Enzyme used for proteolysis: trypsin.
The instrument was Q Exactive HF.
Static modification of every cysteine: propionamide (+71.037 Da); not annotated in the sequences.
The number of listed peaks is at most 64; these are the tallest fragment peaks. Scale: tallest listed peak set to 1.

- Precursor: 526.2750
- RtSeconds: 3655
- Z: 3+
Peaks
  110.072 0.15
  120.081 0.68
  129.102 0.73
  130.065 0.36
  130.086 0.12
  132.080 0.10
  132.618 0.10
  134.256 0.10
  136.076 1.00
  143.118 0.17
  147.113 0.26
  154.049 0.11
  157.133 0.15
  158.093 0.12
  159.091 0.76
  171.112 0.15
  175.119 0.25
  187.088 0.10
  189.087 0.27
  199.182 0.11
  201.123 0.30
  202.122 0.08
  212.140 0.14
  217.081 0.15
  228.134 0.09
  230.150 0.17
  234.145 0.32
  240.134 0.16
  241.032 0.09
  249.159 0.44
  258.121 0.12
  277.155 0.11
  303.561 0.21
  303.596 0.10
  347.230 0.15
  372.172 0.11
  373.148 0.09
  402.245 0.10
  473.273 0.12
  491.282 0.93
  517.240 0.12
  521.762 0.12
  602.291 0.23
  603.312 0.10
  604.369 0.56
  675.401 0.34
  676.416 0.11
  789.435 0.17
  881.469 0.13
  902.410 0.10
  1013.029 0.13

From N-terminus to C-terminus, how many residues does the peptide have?
The peptide is 14 residues long.

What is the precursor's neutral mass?
1575.803 Da [(m/z − 1.00728) × 3].

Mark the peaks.
147.113 [y1 +K], 234.145 [y2 +S], 347.230 [y3 +L], 491.282 [y5 +GS], 604.369 [y6 +L], 675.401 [y7 +A], 789.435 [y8 +N], 230.150 [b2 +TK], 602.291 [b5 +WDA], 902.410 [b7 +WN], 129.102 [y1-H2O], 130.086 [y1-NH3], 473.273 [y5-H2O], 212.140 [b2-H2O], 373.148 [int(WDA)], 159.091 [immonium W]

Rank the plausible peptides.
1) TKWDAWNALGSLSK (prob. 0.99)

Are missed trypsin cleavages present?
Cleavage did not occur after K2; the total is 1.

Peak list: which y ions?
y1, y2, y3, y5, y6, y7 and y8.